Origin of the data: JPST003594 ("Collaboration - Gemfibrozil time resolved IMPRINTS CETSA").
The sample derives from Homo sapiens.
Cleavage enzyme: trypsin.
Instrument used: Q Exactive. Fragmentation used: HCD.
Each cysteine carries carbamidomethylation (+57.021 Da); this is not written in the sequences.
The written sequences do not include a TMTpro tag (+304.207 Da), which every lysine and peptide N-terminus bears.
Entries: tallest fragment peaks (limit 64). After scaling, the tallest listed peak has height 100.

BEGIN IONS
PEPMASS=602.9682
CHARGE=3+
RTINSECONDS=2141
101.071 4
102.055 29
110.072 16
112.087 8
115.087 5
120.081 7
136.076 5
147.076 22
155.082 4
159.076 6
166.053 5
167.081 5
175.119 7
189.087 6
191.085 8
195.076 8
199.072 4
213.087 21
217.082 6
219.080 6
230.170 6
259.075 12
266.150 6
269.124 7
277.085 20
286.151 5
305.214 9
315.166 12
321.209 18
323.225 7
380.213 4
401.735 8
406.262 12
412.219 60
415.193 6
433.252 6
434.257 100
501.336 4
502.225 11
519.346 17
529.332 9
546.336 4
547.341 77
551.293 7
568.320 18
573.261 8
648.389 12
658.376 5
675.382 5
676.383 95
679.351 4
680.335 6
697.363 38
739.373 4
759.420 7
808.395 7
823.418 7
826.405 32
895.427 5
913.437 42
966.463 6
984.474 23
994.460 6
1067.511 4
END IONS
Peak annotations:
ion	m/z
y1+ +Q	147.076
y3+ +PA	315.166
y4+ +P	412.219
y5+ +R	568.320
y6+ +E	697.363
y7+ +E	826.405
y8+ +S	913.437
y9+ +A	984.474
b1+ +E	434.257
b2+ +I	547.341
b3+ +E	676.383
b4+ +M[Oxidation]	823.418
y5-NH3+	551.293
y6-H2O+	679.351
y6-NH3+	680.335
y7-H2O+	808.395
y8-H2O+	895.427
y9-H2O+	966.463
y10-CH4SO+	1067.511
b2-H2O+	529.332
b3-H2O+	658.376
b4-CH4SO+	759.420
a1+	406.262
a2+	519.346
a3+	648.389
int AS	159.076
int SE-CO	189.087
int M[Oxidation]A-CO	191.085
int SE-H2O	199.072
int SE	217.082
int M[Oxidation]A	219.080
int EM[Oxidation]-H2O	259.075
int PPA	266.150
int EM[Oxidation]	277.085
int ER	286.151
int EER	415.193
int SEER	502.225
imm(Q)	101.071
imm(E)	102.055
imm(R-NH3)	112.087
cleaved tag	305.214
Interpretation: EIEM[Oxidation]ASEERPPAQ
Confidence: 99%
Formula: C69[13C]7H124N18[15N]2O28S; Calculated mass: 1805.8790 Da; Mass error: +2.1 ppm; Intensity explained: 82%; Backbone bonds with an ion: 11 of 12; Measured neutral mass: 1805.883 Da; Specificity: one end was not made by the enzyme